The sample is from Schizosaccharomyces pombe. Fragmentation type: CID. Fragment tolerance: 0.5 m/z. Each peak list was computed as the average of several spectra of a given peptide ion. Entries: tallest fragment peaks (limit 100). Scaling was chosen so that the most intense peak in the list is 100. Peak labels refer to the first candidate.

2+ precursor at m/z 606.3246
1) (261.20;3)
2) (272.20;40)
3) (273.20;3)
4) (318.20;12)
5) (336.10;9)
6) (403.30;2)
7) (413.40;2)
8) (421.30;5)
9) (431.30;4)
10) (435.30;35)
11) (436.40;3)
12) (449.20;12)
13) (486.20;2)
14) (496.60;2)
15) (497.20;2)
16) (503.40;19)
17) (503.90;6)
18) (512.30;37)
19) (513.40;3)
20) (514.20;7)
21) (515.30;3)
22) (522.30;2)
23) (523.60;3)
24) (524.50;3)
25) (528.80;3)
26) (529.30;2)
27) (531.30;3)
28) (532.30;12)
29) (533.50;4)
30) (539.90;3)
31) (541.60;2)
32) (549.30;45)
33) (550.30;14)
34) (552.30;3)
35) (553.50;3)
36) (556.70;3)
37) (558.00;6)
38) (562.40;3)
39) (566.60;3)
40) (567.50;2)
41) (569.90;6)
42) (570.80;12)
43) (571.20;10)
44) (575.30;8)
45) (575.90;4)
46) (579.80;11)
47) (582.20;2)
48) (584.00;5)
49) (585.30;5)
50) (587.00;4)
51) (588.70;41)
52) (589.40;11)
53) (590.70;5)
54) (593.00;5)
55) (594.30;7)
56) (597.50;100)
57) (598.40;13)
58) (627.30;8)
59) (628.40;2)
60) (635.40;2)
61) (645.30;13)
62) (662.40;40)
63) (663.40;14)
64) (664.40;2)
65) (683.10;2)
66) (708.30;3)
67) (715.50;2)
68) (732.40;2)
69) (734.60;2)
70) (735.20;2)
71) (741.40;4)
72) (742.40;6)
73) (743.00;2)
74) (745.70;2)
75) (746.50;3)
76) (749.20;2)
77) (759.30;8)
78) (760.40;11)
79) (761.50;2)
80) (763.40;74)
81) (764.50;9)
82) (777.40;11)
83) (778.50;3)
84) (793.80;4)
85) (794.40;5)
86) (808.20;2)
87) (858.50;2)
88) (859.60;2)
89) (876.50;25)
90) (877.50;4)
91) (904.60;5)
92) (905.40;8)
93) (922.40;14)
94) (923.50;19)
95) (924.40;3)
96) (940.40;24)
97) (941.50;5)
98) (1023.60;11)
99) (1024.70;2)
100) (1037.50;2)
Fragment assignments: 272.20 = y2, 318.20 = b3-H2O, 336.10 = b3, 421.30 = a4, 431.30 = b4-H2O, 435.30 = y3, 436.40 = y3 M+1, 449.20 = b4, 503.40 = y8-H2O^2+, 512.30 = y8^2+, 522.30 = a5, 531.30 = y4-H2O, 532.30 = b5-H2O or y4-NH3, 549.30 = y4, 597.50 = p-H2O^2+, 635.40 = a6, 645.30 = b6-H2O or y5-NH3, 662.40 = y5, 663.40 = b6, 664.40 = b6 M+1, 760.40 = b7-NH3, 761.50 = b7-NH3 M+1, 763.40 = y6, 764.50 = y6 M+1, 777.40 = b7, 778.50 = b7 M+1, 858.50 = y7-H2O, 876.50 = y7, 877.50 = y7 M+1, 922.40 = b8-H2O, 923.50 = b8-NH3, 924.40 = b8-NH3 M+1, 940.40 = b8, 941.50 = b8 M+1, 1023.60 = y8, 1024.70 = y8 M+1, 1037.50 = b9
Possible identities: {"STFLTLNYPR": "99%"}
Elemental formula: C56H86N14O16; Calculated mass: 1210.6346 Da; From protein: Pentafunctional AROM polypeptide (aro1, Q9P7R0); Protein positions: 1054-1063; Order not fixed by the main ion series: S1-T2